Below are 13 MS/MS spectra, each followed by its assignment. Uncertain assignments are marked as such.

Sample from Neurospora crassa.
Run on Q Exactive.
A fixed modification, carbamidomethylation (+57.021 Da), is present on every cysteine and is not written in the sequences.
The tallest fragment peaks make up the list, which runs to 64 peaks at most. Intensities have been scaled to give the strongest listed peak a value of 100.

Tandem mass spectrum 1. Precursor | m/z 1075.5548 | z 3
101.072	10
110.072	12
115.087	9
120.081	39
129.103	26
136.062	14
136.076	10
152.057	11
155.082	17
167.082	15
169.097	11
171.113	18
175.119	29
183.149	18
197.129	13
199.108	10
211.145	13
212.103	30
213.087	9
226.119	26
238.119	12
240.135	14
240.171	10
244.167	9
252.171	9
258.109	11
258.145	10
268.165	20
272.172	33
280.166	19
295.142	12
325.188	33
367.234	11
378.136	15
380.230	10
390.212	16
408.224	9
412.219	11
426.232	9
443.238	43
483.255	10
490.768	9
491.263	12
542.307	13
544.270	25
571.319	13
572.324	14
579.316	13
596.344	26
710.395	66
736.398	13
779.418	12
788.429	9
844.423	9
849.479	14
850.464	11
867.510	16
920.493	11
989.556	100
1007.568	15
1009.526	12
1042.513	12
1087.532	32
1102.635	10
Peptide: unassigned
Observed mass: 3223.643 Da

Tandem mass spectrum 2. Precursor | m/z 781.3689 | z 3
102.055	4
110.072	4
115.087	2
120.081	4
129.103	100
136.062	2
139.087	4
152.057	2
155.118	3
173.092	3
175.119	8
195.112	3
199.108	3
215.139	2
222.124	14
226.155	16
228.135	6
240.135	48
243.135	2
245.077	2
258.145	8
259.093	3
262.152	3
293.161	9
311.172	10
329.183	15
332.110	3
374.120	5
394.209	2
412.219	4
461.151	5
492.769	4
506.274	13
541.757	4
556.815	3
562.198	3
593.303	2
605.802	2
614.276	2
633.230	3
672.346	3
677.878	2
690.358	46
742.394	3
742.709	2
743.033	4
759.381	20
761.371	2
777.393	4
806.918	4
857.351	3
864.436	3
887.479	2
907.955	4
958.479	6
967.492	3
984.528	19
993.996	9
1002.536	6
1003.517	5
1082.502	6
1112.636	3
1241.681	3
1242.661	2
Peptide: EKATSDEEIEKPKS[+79.9663]PSPFSR - very strong, 99%
Mods: phosphorylation on S14; Elemental formula: C97H157N26O39P; Observed mass: 2341.085 Da
Labelled peaks: 102.055 a1, 120.081 immonium F, 173.092 internal AT, 175.119 y1, 215.139 internal EI-CO, 226.155 internal KP, 240.135 b2-H2O, 243.135 internal EI, 245.077 internal DE, 258.145 b2, 259.093 internal EE, 262.152 y2, 311.172 b3-H2O, 329.183 b3, 332.110 internal SDE, 374.120 internal DEE, 412.219 b4-H2O, 461.151 internal SDEE, 492.769 y9-H3PO4++, 506.274 y4, 541.757 y9++, 556.815 y10-H3PO4++, 593.303 y5, 605.802 y10++, 614.276 b6-H2O, 672.346 y6-H2O, 677.878 y12-H3PO4++, 690.358 y6, 742.394 y13-H3PO4++, 759.381 y7-H3PO4, 806.918 y14-H3PO4++, 857.351 y7, 864.436 y15-H3PO4++, 887.479 y8-H3PO4, 907.955 y16-H3PO4++, 958.479 y17-H3PO4++, 984.528 y9-H3PO4, 993.996 y18-H3PO4++, 1082.502 y9

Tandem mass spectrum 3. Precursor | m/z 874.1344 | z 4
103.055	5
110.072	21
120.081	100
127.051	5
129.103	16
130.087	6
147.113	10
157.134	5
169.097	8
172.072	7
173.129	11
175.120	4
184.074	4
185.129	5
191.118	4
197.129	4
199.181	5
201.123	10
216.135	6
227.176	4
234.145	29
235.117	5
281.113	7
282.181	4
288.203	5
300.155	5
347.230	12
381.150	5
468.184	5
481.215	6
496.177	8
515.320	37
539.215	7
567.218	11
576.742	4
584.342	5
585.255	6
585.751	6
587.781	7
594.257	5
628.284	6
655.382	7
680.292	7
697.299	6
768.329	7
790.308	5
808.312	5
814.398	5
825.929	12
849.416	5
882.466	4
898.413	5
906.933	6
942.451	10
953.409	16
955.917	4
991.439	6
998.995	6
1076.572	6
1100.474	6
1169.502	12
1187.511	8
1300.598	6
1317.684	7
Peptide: unassigned
Observed mass: 3492.508 Da

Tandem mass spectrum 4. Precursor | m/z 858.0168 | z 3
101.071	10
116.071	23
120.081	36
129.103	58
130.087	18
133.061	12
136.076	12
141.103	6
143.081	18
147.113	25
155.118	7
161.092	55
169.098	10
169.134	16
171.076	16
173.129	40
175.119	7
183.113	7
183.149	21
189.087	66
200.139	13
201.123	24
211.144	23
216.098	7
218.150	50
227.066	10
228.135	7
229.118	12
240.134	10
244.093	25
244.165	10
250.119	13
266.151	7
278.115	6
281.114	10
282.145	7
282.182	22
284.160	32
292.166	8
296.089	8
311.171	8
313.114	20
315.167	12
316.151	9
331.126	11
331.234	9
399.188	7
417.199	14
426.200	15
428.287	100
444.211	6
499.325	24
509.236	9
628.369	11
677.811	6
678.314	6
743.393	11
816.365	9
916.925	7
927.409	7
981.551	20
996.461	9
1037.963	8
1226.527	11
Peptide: no confident match
Observed mass: 2571.029 Da

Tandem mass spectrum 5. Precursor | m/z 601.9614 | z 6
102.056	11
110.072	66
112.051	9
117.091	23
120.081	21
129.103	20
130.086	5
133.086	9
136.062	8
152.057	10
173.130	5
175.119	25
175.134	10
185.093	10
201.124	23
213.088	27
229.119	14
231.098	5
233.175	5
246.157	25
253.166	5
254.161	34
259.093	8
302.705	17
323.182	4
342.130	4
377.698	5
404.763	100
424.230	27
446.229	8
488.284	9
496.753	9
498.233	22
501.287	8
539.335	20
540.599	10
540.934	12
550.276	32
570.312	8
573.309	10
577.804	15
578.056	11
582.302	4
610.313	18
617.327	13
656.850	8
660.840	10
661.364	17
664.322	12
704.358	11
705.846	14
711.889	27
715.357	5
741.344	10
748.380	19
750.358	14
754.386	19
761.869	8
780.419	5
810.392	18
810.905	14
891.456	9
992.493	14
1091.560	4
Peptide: unknown
Observed mass: 3605.725 Da

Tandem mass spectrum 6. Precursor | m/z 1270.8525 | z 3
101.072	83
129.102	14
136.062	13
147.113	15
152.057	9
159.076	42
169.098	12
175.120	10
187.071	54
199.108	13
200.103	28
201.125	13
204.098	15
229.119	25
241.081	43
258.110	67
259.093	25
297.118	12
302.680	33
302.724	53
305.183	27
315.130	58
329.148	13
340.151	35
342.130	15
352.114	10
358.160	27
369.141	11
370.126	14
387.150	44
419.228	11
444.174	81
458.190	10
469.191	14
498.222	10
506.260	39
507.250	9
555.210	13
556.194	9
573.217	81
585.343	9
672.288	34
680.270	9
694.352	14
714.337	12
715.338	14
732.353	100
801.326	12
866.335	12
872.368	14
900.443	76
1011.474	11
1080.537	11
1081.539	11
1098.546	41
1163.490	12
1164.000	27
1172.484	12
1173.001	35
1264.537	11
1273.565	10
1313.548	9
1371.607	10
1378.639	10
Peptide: unassigned
Observed mass: 3809.536 Da

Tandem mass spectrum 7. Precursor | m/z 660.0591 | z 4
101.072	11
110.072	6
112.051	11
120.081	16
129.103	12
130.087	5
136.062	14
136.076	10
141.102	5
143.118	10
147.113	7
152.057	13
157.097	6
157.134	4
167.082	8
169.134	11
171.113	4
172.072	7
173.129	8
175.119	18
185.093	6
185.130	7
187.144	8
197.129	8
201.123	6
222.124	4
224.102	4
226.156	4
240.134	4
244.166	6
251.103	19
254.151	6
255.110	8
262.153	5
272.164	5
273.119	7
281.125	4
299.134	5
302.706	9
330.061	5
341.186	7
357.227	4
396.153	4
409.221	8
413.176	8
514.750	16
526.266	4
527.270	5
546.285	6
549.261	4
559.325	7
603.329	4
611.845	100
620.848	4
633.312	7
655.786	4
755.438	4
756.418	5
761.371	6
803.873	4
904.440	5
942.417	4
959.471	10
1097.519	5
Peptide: no reliable match
Observed mass: 2636.207 Da

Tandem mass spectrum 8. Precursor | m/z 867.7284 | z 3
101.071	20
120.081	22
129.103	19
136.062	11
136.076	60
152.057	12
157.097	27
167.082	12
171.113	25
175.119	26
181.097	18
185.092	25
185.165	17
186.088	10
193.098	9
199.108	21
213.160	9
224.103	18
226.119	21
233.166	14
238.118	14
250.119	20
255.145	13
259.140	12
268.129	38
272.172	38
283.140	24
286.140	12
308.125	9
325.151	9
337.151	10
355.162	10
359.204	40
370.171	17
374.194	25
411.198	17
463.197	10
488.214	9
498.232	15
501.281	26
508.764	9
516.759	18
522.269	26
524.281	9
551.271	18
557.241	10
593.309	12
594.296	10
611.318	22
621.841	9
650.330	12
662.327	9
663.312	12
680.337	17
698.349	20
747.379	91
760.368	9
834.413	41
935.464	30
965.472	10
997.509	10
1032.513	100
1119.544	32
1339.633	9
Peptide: unidentified
Observed mass: 2600.163 Da

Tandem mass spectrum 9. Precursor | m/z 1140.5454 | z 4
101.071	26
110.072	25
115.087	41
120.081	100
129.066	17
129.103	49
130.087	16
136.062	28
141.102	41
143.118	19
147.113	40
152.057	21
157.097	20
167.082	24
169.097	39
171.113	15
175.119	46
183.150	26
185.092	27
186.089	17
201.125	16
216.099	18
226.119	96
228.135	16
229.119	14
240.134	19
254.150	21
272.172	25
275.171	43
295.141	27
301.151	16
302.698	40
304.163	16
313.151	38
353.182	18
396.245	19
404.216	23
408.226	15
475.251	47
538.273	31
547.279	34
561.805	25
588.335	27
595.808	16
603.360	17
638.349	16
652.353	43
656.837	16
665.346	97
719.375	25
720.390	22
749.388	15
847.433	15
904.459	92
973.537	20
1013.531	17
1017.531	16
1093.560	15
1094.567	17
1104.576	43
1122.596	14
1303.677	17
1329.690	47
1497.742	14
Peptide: unidentified
Observed mass: 4558.152 Da

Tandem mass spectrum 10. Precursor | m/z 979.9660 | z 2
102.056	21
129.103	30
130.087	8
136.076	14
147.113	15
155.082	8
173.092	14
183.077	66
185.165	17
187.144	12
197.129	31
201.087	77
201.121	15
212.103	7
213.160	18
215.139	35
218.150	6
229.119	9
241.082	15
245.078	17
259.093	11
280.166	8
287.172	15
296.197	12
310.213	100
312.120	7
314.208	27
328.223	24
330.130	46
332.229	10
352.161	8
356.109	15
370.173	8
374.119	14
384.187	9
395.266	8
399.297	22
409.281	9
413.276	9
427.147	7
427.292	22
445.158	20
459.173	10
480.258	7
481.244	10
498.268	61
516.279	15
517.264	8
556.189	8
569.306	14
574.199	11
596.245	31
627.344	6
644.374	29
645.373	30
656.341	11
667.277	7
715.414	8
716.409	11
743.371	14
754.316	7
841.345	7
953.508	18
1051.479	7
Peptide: LTLVVTNS[+79.9663]PLSSAPNS[+79.9663]AK - strong, 85%; LTLVVT[+79.9663]NSPLSSAPNS[+79.9663]AK - very weak, 15%
The fragments leave the site open.
Mods: phosphorylation on S8 and phosphorylation on S16; Elemental formula: C78H137N21O33P2; Observed mass: 1957.917 Da
Labelled peaks (top candidate): 129.103 y1-H2O, 130.087 y1-NH3, 147.113 y1, 187.144 a2, 197.129 b2-H2O, 201.121 y2-NH3, 215.139 b2, 218.150 y2, 287.172 y3-H3PO4, 296.197 internal TLV-H2O, 310.213 b3-H2O, 314.208 internal TLV, 328.223 b3, 370.173 internal SAPN, 399.297 a4, 409.281 b4-H2O, 413.276 internal TLVV, 427.292 b4, 498.268 y5-H3PO4, 569.306 y6-H3PO4, 596.245 y5, 656.341 y7-H3PO4, 667.277 y6, 743.371 y8-H3PO4, 754.316 y7, 841.345 y8, 953.508 y10-H3PO4, 1051.479 y10

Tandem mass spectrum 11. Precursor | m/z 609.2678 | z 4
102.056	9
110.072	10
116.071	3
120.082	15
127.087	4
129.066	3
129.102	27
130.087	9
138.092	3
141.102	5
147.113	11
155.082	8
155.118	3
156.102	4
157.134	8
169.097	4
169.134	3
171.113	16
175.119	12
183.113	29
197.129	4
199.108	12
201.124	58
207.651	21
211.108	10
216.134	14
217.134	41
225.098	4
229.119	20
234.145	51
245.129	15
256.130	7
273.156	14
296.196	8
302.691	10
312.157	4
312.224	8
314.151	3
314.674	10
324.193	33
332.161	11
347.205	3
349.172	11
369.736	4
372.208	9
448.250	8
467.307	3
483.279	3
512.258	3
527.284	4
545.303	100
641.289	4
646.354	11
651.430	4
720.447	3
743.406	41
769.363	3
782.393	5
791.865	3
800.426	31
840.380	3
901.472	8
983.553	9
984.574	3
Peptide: not identified
Observed mass: 2433.042 Da

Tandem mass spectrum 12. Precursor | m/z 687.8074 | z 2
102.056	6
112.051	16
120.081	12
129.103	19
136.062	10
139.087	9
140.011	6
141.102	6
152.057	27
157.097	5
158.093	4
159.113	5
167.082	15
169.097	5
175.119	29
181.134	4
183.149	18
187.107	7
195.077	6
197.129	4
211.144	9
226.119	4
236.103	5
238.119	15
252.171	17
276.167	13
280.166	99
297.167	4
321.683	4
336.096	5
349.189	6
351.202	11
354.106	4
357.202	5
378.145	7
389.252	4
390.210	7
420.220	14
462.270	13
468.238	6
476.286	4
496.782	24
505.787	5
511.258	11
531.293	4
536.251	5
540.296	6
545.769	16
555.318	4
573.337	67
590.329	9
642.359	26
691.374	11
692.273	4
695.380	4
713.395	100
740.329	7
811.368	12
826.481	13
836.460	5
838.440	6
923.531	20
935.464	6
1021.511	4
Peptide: VSS[+79.9663]PLAS[+79.9663]PSLTR - strong, 95%
Mods: phosphorylation on S3 and phosphorylation on S7; Elemental formula: C52H93N15O24P2; Observed mass: 1373.600 Da
Labelled peaks: 158.093 y1-NH3, 159.113 a2, 169.097 b2-H2O, 175.119 y1, 183.149 internal PL-CO, 187.107 b2, 211.144 internal PL, 276.167 y2, 321.683 y6-H3PO4++, 336.096 b3-H2O, 354.106 b3, 357.202 y7-H3PO4++, 378.145 internal S[+79.9663]PL, 389.252 y3, 462.270 y9-H3PO4++, 476.286 y4, 511.258 y9++, 545.769 y10-H3PO4++, 573.337 y5, 642.359 y6-H3PO4, 713.395 y7-H3PO4, 740.329 y6, 811.368 y7, 826.481 y8-H3PO4, 923.531 y9-H3PO4, 1021.511 y9

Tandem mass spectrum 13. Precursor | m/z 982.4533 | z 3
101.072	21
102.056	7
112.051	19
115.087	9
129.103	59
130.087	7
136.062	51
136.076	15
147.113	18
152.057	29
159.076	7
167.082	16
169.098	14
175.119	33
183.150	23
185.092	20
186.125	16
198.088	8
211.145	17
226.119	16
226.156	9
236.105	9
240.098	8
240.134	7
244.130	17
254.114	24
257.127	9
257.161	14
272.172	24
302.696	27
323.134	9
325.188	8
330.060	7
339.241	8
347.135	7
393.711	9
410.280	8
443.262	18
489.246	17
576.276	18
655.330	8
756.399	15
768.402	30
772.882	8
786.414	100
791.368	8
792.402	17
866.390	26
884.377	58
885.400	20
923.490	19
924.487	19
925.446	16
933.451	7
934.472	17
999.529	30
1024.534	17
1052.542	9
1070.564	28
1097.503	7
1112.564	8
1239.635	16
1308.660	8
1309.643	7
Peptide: unidentified
Observed mass: 2944.338 Da